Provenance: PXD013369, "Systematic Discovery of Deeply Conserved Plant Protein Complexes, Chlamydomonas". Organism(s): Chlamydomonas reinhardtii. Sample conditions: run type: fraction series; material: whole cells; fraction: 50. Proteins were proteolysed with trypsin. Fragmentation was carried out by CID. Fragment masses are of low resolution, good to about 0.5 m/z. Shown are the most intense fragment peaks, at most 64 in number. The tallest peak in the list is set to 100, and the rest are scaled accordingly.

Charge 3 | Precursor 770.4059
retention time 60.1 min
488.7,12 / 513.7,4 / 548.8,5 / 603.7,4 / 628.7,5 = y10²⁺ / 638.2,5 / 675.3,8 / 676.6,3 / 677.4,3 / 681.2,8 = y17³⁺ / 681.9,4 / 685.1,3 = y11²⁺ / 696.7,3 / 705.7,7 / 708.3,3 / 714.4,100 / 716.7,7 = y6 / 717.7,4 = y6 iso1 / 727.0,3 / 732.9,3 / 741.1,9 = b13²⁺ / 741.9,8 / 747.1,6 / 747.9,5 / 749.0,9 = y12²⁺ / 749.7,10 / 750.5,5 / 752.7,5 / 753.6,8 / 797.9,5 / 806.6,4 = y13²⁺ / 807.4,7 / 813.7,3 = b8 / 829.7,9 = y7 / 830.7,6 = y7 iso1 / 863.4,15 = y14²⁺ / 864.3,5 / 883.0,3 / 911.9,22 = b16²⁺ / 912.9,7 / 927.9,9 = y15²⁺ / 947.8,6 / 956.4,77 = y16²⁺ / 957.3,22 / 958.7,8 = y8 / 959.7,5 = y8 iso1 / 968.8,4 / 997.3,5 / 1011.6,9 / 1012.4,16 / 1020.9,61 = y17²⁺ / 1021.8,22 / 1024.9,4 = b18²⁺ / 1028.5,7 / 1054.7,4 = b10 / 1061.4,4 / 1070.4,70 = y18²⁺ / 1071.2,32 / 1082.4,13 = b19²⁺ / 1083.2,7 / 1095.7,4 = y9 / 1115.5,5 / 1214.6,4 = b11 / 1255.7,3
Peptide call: AVVEGELDKIC[+57.0215]HEILDLLDK (confidence 99%)
Modified residues: carbamidomethylation on C11
Formula: C101H169N25O34S
Calculated mass: 2308.1984 Da
Precursor error: -1.1 ppm
Intensity explained: 49%
Backbone bonds with an ion: 16 of 19
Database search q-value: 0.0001
Species: Chlamydomonas reinhardtii
Order not shown by the fragments: A1-V2, L15-D16